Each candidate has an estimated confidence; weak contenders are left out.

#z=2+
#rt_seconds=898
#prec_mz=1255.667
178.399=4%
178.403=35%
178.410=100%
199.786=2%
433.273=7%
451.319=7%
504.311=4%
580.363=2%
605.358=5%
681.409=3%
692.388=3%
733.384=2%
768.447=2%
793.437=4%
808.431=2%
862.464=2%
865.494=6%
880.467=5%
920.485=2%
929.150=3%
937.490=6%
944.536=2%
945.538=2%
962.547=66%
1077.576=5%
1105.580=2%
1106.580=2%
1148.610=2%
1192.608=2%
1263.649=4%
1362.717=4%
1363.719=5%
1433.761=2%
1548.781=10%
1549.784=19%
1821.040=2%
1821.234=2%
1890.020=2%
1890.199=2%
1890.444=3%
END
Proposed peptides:
* [TMTpro]-QATSTSGPASAVADPPSTEK[TMTpro] (confidence 0.99)
Calculated monoisotopic mass: 2509.3157 Da; Bond coverage: 18 of 19; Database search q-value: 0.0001; From protein: Serine/Arginine-related protein 53 (RSRC1, Q96IZ7); Taxon: Homo sapiens; Observed mass: 2509.319 Da; Stretches of unproven order: P8-A9
Peak annotations:
962.547	y6
1549.784	b14 M+1
1548.781	b14
451.319	y1
433.273	b1
865.494	y5
937.490	b7
1077.576	y7
880.467	b6
1363.719	b12 M+1
605.358	b3
504.311	b2
1362.717	b12
1263.649	b11
793.437	b5
692.388	b4
681.409	y3
1148.610	y8
1106.580	b9 M+1
945.538	y6-H2O M+1
1105.580	b9
1192.608	b10
862.464	b6-H2O
944.536	y6-H2O
580.363	y2
768.447	y4
1433.761	b13

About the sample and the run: The sample analysed here came from Homo sapiens. The enzyme used for digestion was trypsin. Instrument: Orbitrap Fusion Lumos; fragmentation: HCD.